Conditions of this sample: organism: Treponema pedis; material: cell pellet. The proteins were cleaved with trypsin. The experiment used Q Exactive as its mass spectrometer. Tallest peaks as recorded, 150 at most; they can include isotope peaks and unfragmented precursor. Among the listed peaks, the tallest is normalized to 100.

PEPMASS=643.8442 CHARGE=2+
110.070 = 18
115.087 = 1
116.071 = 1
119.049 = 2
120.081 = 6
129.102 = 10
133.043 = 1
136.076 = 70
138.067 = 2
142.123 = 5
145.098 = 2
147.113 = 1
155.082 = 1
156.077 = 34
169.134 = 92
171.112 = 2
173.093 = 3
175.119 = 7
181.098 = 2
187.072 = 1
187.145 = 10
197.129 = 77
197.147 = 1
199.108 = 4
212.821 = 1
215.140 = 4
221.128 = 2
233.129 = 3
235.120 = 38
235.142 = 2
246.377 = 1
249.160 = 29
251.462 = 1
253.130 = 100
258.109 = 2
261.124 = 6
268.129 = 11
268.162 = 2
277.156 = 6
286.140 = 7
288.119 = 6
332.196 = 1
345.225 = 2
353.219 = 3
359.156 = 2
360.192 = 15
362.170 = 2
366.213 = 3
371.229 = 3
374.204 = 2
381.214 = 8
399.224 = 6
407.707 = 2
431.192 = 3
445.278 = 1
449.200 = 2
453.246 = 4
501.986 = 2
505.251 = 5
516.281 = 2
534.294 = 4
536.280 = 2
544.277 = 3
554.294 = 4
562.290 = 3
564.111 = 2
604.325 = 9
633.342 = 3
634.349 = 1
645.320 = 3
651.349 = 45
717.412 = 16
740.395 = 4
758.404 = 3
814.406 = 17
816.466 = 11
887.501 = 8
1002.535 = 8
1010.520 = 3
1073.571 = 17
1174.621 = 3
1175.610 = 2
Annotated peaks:
- 156.077: y1 +H
- 253.130: y2 +P
- 366.213: y3 +L
- 453.246: y4 +S
- 554.294: y5 +T
- 651.349: y6 +P
- 814.406: y7 +Y
- 407.707: y7 2+
- 1010.520: y9 +PV
- 277.156: b2 +LY
- 374.204: b3 +P
- 138.067: y1-H2O
- 235.120: y2-H2O
- 536.280: y5-H2O
- 633.342: y6-H2O
- 249.160: a2
- 169.134: int PV-CO
- 171.112: int PT-CO
- 181.098: int PT-H2O
- 197.129: int PV
- 199.108: int PT
- 233.129: int YP-CO
- 261.124: int YP
- 268.129: int PTS-H2O
- 286.140: int PTS
- 360.192: int YPV
- 362.170: int YPT
- 399.224: int PTSL
- 449.200: int YPTS
- 110.070: immonium H
- 136.076: immonium Y
- 634.349: y6-H2O M+1
Suggested sequence: LYPVYPTSLPH
Certainty: high, 99%
Close rivals: none
Mods: none
Molecular formula: C63H91N13O16
Calculated monoisotopic mass: 1285.6707 Da
Precursor mass error: +2.5 ppm
Intensity explained: 75%
Bond coverage: 9 of 10
Protein: Flagellar filament outer layer protein (flaA, S6A3W7)
Protein positions: 243-253
Measured neutral mass: 1285.674 Da
Peptide ends: one end was not made by the enzyme
Order taken from the database: L1-Y2